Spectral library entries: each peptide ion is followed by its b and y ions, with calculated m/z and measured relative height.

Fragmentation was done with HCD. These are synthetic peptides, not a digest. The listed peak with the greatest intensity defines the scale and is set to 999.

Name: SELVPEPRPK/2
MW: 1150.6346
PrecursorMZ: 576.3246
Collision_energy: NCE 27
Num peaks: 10
217.08 160 b2
330.17 599 b3
362.21 110 y6^2
411.75 40 y7^2
429.23 150 b4
468.29 20 y8^2
497.32 100 y4
723.41 999 y6
822.48 60 y7
935.57 30 y8

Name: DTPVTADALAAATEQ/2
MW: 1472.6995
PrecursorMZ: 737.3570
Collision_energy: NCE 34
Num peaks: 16
147.08 999 y1
217.08 100 b2
276.12 190 y2
314.13 80 b3
377.17 160 y3
413.20 100 b4
448.20 90 y4
514.25 40 b5
519.24 50 y5
585.29 40 b6
590.28 50 y6
700.31 20 b7
771.35 90 b8
884.44 100 b9
955.47 70 b10
1026.51 40 b11

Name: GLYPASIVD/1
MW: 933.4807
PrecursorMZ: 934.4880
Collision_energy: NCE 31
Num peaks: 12
171.11 70 b2
233.11 310 y2
334.18 360 b3
346.20 50 y3
431.23 160 b4
433.23 120 y4
502.27 130 b5
589.30 310 b6
601.32 999 y6
702.38 120 b7
764.38 160 y7
801.45 30 b8

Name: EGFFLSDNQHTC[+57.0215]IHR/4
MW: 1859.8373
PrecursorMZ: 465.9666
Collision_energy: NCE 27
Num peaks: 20
175.12 80 y1
187.07 50 b2
312.18 60 y2
334.14 60 b3
343.67 10 y5^2
394.18 40 y9^3
412.20 60 y6^2
423.19 250 y10^3
425.26 40 y3
460.89 110 y11^3
476.23 10 y7^2
481.21 30 b4
533.25 220 y8^2
585.29 60 y4
590.77 320 y9^2
634.28 999 y10^2
686.34 80 y5
690.83 140 y11^2
764.36 30 y12^2
823.40 70 y6

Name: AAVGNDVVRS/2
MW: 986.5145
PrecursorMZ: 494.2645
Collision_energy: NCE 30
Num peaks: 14
143.08 180 b2
242.15 70 b3
262.15 80 y2
299.17 20 b4
345.18 20 y6^2
361.22 120 y3
423.23 130 y8^2
458.75 10 y9^2
460.29 130 y4
575.31 120 y5
689.36 190 y6
746.38 999 y7
845.45 270 y8
916.48 20 y9

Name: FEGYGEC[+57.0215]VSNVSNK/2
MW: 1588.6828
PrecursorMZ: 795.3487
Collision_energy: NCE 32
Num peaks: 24
147.11 150 y1
261.16 220 y2
277.12 879 b2
334.14 839 b3
348.19 689 y3
447.26 220 y4
454.22 50 y8^2
497.20 40 b4
554.22 30 b5
561.30 230 y5
628.78 30 y11^2
648.33 769 y6
657.29 40 y12^2
683.27 40 b6
747.40 300 y7
843.30 30 b7
907.43 579 y8
942.37 20 b8
1036.47 210 y9
1093.49 999 y10
1242.51 20 b11
1256.56 120 y11
1313.58 629 y12
1442.62 30 y13

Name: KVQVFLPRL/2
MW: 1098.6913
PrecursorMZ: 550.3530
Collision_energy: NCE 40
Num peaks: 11
132.10 40 y1
228.17 160 b2
288.20 20 y2
356.23 120 b3
385.26 619 y3
455.30 40 b4
498.34 260 y4
645.41 739 y5
744.48 559 y6
872.54 999 y7
971.60 460 y8

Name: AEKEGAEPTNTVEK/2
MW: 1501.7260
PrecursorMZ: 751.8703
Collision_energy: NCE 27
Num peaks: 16
147.11 59 y1
276.16 118 y2
329.18 118 b3
458.22 353 b4
515.25 176 b5
586.28 176 b6
651.83 999 y12^2
715.33 411 b7
716.35 176 y13^2
788.41 764 y7
917.46 294 y8
988.49 118 y9
1045.52 646 y10
1174.56 470 y11
1227.59 59 b12
1356.63 59 b13

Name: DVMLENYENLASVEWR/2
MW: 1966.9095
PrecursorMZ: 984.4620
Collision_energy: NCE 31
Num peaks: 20
175.12 220 y1
215.10 809 b2
346.14 999 b3
361.20 619 y2
459.23 220 b4
490.24 629 y3
588.27 130 b5
589.31 250 y4
676.34 769 y5
702.31 60 b6
747.38 829 y6
860.46 330 y7
865.38 140 b7
974.51 679 y8
1103.55 919 y9
1221.55 90 b10
1266.61 500 y10
1380.65 719 y11
1509.70 420 y12
1622.78 110 y13

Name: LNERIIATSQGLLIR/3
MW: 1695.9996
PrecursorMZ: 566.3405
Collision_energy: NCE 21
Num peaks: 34
175.12 80 y1
228.13 40 b2
288.20 110 y2
313.68 20 b5^2
350.23 110 y6^2
370.23 80 b6^2
393.75 160 y7^2
401.29 230 y3
405.75 120 b7^2
444.27 150 y8^2
456.27 190 b8^2
479.79 60 y9^2
499.79 110 b9^2
513.28 20 b4
514.37 160 y4
563.81 190 b10^2
571.39 999 y5
592.33 190 b11^2
626.36 110 b5
648.87 90 b12^2
670.92 20 y12^2
699.45 390 y6
705.41 50 b13^2
735.44 90 y13^2
739.45 180 b6
761.95 20 b14^2
786.48 280 y7
792.47 90 y14^2
810.48 290 b7
887.53 140 y8
911.53 190 b8
958.57 100 y9
998.56 90 b9
1183.64 20 b11

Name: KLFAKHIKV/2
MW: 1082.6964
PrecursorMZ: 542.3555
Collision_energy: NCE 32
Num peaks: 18
118.09 50 y1
242.19 350 b2
246.18 650 y2
359.27 75 y3
363.23 50 b6^2
389.25 75 b3
419.77 100 b7^2
421.77 75 y7^2
460.29 125 b4
483.82 425 b8^2
496.32 325 y4
588.39 175 b5
624.42 125 y5
695.46 250 y6
725.45 275 b6
838.53 600 b7
842.52 999 y7
955.61 450 y8

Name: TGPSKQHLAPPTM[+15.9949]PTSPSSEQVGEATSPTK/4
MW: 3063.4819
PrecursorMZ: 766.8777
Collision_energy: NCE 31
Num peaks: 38
147.11 50 y1
159.08 30 b2
248.16 40 y2
343.16 10 b4
345.21 320 y3
368.69 30 b7^2
425.23 40 b8^2
432.25 180 y4
460.75 100 b9^2
509.28 50 b10^2
533.29 110 y5
599.31 110 b6
604.33 200 y6
608.33 40 b12^2
681.85 290 b13^2
683.33 40 b20^3
709.34 80 y14^2
733.37 120 y7
736.37 60 b7
752.86 20 y15^2
780.90 90 b15^2
790.39 999 y8
824.41 240 b16^2
849.46 70 b8
889.46 300 y9
907.43 50 b27^3
916.45 70 b18^2
920.49 549 b9
959.97 40 b19^2
1017.52 90 y10
1024.48 100 y20^2
1088.52 150 b21^2
1146.56 40 y11
1233.60 40 y12
1320.63 20 y13
1362.68 40 b13
1417.68 60 y14
1504.71 40 y15

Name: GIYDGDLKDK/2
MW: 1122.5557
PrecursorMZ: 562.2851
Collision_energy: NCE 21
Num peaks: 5
171.11 285 b2
477.23 999 y8^2
675.37 285 y6
790.39 285 y7
953.46 571 y8